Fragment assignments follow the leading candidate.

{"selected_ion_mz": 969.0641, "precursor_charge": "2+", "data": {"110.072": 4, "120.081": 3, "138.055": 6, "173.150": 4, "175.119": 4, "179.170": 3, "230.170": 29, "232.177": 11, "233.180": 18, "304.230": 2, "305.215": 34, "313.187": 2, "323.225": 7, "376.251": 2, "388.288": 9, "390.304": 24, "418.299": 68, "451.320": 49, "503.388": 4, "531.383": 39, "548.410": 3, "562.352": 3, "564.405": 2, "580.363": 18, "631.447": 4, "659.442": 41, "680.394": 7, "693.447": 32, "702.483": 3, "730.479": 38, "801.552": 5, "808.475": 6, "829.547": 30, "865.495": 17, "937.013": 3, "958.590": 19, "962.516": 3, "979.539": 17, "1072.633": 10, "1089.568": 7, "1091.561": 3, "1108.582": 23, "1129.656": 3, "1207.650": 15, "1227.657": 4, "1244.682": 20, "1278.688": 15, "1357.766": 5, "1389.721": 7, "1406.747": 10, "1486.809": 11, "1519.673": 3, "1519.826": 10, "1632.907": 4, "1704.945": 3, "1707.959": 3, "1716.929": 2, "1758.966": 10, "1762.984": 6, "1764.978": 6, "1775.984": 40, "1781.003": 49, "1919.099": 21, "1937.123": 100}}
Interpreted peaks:
305.22 tag ion
313.19 LQA internal
390.30 a1
418.30 b1
451.32 y1
503.39 a2
531.38 b2
562.35 y2-18
580.36 y2
631.45 a3
659.44 b3
693.45 y3
702.48 a4
730.48 b4
801.55 a5
808.48 y4
829.55 b5
865.50 y5
958.59 b6
962.52 y6-17
979.54 y6
1072.63 b7
1091.56 y7-17
1108.58 y7
1129.66 b8
1207.65 y8
1227.66 b9-17
1244.68 b9
1278.69 y9
1357.77 b10
1389.72 y10-17
1406.75 y10
1486.81 b11
1519.83 y11
1937.12 parent
Top candidate: (tmtpro)-LLQAVENGDLEK(tmtpro)
Match probability: 99%
Modifications: a TMTpro tag on the N-terminus and a TMTpro tag on K12; Calculated mass: 1936.1126 Da; Backbone bonds with an ion: 11 of 11; Protein: Ankycorbin isoform X1 (RAI14, A0A9F2WDZ8); Precursor neutral mass: 1936.114 Da

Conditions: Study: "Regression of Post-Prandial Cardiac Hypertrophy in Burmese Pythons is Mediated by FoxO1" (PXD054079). The sample originates from Python bivittatus. Recorded for this sample: material: heart ventricle tissue; mixed: pooled feeding timepoints (TMT multiplex). The enzyme used for digestion was trypsin. The data come from Q Exactive HF-X. Fragment peaks have been charge-reduced to 1+ wherever their charge could be determined.